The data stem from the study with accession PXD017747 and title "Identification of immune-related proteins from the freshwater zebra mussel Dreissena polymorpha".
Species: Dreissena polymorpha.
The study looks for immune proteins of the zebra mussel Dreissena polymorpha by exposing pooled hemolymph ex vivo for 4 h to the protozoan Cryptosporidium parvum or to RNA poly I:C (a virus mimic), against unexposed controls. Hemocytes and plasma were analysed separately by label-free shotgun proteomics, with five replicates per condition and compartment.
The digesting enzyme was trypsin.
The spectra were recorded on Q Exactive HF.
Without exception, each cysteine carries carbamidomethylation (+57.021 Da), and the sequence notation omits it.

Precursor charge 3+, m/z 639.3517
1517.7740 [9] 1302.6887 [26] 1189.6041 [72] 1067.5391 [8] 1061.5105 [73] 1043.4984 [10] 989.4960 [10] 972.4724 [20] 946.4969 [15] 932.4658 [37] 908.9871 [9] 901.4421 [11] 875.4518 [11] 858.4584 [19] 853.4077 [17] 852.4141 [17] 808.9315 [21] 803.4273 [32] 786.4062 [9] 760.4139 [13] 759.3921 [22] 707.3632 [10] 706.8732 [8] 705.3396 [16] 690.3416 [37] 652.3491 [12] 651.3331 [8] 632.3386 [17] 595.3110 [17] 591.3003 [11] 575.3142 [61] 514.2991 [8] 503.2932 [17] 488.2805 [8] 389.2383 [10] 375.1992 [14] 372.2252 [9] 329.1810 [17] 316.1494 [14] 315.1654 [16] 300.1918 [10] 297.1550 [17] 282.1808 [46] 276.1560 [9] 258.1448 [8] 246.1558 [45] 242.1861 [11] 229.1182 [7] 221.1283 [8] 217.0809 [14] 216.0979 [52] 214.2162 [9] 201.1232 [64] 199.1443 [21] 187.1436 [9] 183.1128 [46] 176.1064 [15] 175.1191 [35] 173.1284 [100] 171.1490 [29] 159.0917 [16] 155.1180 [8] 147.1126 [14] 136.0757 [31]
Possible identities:
1. VTVVSQIKEELDSIEAR, almost certain
PTMs: none | Elemental formula: C82H142N22O30 | Error: +3.7 ppm | Matched intensity: 74% | Order not fixed by the main ion series: S5-Q6
What each peak is:
1517.7740 [9] [y13] 1302.6887 [26] [y11] 1189.6041 [72] [y10] 1067.5391 [8] [unknown] 1061.5105 [73] [y9] 1043.4984 [10] [y9-H2O] 989.4960 [10] [unknown] 972.4724 [20] [unknown] 946.4969 [15] [unknown] 932.4658 [37] [y8] 908.9871 [9] [y16++] 901.4421 [11] [unknown] 875.4518 [11] [unknown] 858.4584 [19] [y15++] 853.4077 [17] [unknown] 852.4141 [17] [unknown] 808.9315 [21] [y14++] 803.4273 [32] [y7] 786.4062 [9] [y7-NH3] 760.4139 [13] [unknown] 759.3921 [22] [y13++] 707.3632 [10] [y12-NH3++] 706.8732 [8] [y12-H2O++] 705.3396 [16] [unknown] 690.3416 [37] [y6] 652.3491 [12] [unknown] 651.3331 [8] [unknown] 632.3386 [17] [unknown] 595.3110 [17] [y10++] 591.3003 [11] [unknown] 575.3142 [61] [y5] 514.2991 [8] [unknown] 503.2932 [17] [unknown] 488.2805 [8] [y4] 389.2383 [10] [unknown] 375.1992 [14] [y3] 372.2252 [9] [unknown] 329.1810 [17] [int SQI] 316.1494 [14] [int LDS] 315.1654 [16] [int VSQ] 300.1918 [10] [b3] 297.1550 [17] [int VSQ-H2O] 282.1808 [46] [b3-H2O] 276.1560 [9] [unknown] 258.1448 [8] [int KE] 246.1558 [45] [y2] 242.1861 [11] [int IK] 229.1182 [7] [int LD] 221.1283 [8] [unknown] 217.0809 [14] [unknown] 216.0979 [52] [int SQ] 214.2162 [9] [unknown] 201.1232 [64] [b2] 199.1443 [21] [int VV] 187.1436 [9] [unknown] 183.1128 [46] [b2-H2O] 176.1064 [15] [unknown] 175.1191 [35] [y1] 173.1284 [100] [a2] 171.1490 [29] [int VV-CO] 159.0917 [16] [unknown] 155.1180 [8] [unknown] 147.1126 [14] [unknown] 136.0757 [31] [unknown]